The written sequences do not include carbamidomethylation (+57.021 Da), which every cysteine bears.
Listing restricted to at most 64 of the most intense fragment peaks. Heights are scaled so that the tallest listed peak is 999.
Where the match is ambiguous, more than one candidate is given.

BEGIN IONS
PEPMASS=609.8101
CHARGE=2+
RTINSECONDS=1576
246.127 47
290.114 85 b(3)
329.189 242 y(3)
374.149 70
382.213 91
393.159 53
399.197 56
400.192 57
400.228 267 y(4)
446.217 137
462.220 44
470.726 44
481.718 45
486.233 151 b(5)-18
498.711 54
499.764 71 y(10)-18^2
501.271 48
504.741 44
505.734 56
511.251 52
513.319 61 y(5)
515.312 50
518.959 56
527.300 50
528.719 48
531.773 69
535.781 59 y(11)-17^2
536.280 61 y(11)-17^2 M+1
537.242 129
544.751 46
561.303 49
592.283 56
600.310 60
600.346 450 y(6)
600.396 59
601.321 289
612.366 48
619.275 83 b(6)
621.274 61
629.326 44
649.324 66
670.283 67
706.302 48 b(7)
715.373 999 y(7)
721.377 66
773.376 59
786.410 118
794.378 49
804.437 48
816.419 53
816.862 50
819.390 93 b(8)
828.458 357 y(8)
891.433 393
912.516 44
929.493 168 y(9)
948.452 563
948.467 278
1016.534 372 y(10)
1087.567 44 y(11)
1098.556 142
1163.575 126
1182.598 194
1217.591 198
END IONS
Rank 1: MASTIDSIAPGR [confident, 99%]
Mods: none; Chemical formula: C50H87N15O18S; Matched intensity: 44%; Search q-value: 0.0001; From protein: Pyrimidine monooxygenase RutA (rutA, B8H1Q4); Location: 100-111; Observed mass: 1217.606 Da

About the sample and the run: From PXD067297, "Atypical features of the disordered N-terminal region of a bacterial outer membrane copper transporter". Biological source: Caulobacter vibrioides NA1000. Conditions of this sample: strain: NA1000; medium: PYE. Digestion: trypsin. Source instrument: timsTOF Pro.